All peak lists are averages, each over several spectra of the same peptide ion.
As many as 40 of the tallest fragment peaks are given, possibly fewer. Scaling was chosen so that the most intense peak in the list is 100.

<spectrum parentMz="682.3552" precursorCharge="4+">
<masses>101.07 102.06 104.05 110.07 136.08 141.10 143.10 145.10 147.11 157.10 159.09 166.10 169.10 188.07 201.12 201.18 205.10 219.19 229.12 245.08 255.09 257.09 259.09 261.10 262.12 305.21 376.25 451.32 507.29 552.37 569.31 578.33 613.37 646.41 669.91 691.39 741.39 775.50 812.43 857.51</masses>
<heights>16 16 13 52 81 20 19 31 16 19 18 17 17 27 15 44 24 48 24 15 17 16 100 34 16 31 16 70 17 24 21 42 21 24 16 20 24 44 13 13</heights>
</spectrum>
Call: [iTRAQ8plex]-AMAYAQGADYLEQDLVMTK[iTRAQ8plex], probability 90%
Bond coverage: 7 of 18; Protein match: Glycerophosphodiester phosphodiesterase, periplasmic (glpQ, P09394); Position in protein: 52-70; Stretches of unproven order: Q6-M17
Interpreted peaks: 136.08 = immonium Y, 451.32 = y1, 578.33 = b3, 305.21 = tag ion, 552.37 = y2, 741.39 = b4, 507.29 = b2, 102.06 = immonium E, 101.07 = immonium Q, 376.25 = b1, 812.43 = b5, 104.05 = immonium M

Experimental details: Source organism: Escherichia coli. The method of fragmentation was HCD.